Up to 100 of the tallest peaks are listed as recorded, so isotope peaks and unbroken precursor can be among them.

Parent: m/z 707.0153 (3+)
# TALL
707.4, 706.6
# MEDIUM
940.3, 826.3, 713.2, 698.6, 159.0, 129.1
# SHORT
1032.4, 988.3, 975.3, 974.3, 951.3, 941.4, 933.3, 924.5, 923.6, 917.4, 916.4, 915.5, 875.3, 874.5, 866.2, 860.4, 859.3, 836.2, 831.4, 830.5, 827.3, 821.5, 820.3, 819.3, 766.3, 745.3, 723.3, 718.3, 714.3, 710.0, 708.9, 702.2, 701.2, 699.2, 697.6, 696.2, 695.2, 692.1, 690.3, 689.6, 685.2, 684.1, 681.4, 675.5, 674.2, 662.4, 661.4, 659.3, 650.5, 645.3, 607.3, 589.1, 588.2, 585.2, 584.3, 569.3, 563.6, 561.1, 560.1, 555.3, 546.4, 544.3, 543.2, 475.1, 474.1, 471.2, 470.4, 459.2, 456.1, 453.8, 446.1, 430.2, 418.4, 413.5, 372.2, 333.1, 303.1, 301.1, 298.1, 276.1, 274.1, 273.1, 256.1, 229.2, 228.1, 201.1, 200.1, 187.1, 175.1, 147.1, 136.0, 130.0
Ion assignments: y1-H2O+ 129.1, y1+ 147.1, b2-NH3+ 256.1, b2+ 273.1, y2+ 303.1, b3+ 372.2, y3+ 418.4, y9++ 544.3, y4+ 546.4, b5+ 588.2, y11++ 645.3, y5+ 674.2, y12++ 710.0, b13++ 723.3, y6+ 745.3, y13++ 766.3, b7+ 830.5, y7+ 859.3, y7+ M+1 860.4, y15++ 874.5, b8+ 917.4, y8+ 974.3, y8+ M+1 975.3, b9+ 1032.4
Candidate: (cam)-SKVSELESDLDNAQQDRK (leaning, 75%); SK(cam)VSELESDLDNAQQDRK (doubtful, 10%); none of these (doubtful, 15%)
Species: Exaiptasia diaphana

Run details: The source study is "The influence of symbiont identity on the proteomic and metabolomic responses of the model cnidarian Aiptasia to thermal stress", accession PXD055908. The sample comes from Exaiptasia diaphana. Experimental condition: material: host tissue fraction (symbionts removed). Digested with trypsin. Run on Orbitrap Fusion Lumos, fragmented with HCD. Low-resolution MS/MS; allow 0.5 m/z on fragment masses.